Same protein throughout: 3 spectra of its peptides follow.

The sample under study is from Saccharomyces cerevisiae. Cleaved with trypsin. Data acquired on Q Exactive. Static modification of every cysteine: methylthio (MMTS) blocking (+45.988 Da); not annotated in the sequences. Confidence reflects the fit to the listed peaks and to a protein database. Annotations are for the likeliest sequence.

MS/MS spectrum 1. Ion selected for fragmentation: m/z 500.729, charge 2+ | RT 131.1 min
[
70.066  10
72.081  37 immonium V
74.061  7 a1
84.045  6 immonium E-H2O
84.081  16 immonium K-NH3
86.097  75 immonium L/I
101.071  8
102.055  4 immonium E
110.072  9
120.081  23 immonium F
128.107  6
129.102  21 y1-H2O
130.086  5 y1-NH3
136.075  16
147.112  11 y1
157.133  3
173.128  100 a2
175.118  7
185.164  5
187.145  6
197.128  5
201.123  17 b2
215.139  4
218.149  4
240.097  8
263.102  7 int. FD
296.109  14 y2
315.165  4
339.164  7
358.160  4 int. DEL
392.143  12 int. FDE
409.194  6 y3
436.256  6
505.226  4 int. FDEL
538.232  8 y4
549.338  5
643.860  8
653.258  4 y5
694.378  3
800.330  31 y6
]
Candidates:
#1 TVFDELCK - secure, 99%

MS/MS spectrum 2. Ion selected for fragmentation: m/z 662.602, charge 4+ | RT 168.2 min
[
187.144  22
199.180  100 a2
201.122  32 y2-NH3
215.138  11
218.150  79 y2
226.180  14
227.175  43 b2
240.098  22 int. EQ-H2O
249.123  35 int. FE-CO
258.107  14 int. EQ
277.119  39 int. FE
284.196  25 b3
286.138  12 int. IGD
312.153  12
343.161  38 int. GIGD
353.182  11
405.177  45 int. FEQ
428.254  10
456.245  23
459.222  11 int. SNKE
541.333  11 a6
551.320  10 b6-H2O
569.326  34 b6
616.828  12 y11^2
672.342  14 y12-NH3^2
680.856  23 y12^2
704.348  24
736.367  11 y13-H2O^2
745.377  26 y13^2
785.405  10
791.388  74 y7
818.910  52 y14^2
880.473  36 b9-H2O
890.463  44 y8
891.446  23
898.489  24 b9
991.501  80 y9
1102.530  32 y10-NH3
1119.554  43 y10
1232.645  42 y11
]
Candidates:
#1 LLGIGDIESLFEQLQTVSNKEDAK - secure, 99%

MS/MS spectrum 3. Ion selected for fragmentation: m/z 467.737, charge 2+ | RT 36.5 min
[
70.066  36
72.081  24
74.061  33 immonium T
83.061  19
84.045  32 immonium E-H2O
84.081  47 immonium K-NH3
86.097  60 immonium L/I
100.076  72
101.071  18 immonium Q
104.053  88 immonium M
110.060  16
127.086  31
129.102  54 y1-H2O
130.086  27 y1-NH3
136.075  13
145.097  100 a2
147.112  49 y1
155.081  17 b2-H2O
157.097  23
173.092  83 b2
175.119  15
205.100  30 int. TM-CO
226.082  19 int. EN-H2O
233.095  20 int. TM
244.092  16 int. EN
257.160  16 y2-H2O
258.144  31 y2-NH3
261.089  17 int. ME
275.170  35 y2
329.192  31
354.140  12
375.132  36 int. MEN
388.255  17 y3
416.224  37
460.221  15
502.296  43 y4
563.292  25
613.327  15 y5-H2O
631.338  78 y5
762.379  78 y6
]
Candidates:
#1 ATMENIQK - secure, 99%

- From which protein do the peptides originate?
  Signal recognition particle subunit SRP54 (SRP54, P20424).

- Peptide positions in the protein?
  TVFDELCK (83-90), LLGIGDIESLFEQLQTVSNKEDAK (302-325), ATMENIQK (326-333).

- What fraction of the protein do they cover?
  Coverage = 40/541 residues = 7%.